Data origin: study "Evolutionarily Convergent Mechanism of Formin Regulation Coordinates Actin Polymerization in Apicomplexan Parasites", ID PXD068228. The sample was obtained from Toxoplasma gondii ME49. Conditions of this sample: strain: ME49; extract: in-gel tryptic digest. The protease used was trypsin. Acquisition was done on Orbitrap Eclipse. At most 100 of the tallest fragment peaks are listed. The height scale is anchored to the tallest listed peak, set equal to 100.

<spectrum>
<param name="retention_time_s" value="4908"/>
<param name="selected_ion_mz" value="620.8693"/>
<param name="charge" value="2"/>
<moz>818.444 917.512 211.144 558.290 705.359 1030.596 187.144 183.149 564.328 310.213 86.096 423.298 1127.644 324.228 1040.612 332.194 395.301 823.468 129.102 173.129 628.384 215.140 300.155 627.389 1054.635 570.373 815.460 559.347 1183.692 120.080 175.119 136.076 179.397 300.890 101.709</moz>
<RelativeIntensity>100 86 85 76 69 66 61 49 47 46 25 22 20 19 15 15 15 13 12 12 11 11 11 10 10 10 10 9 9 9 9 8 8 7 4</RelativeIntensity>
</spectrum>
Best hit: IPLVIFPEGQK
Match confidence: near certain
Theoretical neutral mass: 1239.7227 Da
Mass error: +1.1 ppm
Bonds covered: 7 of 10
Protein: Transmembrane protein (TGME49_213910, S8FC61)
Species: Toxoplasma gondii
Order not shown by the fragments: P7-E8, G9-K11
Fragment matches: 86.096 (imm. L/I), 120.080 (imm. F), 129.102 (y1-H2O), 183.149 (a2), 211.144 (b2), 310.213 (internal-PLV), 324.228 (b3), 332.194 (y3), 395.301 (a4), 423.298 (b4), 558.290 (y5), 564.328 (y10^2+), 705.359 (y6), 818.444 (y7), 917.512 (y8), 1030.596 (y9), 1127.644 (y10)